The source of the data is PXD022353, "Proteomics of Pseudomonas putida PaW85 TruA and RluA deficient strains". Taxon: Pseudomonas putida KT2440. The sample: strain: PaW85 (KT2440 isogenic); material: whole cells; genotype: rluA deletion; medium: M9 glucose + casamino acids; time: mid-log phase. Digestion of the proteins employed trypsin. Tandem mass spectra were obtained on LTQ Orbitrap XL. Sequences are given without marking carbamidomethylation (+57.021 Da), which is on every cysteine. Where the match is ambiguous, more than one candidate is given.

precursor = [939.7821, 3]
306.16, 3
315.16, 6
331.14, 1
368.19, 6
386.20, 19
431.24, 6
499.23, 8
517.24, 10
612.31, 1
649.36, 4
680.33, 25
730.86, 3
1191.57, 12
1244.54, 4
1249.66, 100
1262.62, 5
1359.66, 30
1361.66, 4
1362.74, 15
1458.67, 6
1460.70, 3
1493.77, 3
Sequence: WFNDEKGYGFITPAGGGDDLFVHFK
Certainty: 90%
Runners-up: nothing close
Formula: C134H181N31O37; Error: +0.4 ppm; Matched intensity: 38%; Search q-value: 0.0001; Source protein: Nucleic acid cold-shock chaperone (cspA-II, Q88K29); Observed mass: 2816.324 Da; Order taken from the database: W1-F10, G15-V22, H23-K25
Explained peaks:
  1359.66 y13
  680.33 y13^2
  1191.57 y11
  431.24 y3
  315.16 int(EKG)
  1458.67 b12
  1262.62 y12
  1244.54 b10
  1460.70 y14
  306.16 a2
  730.86 y14^2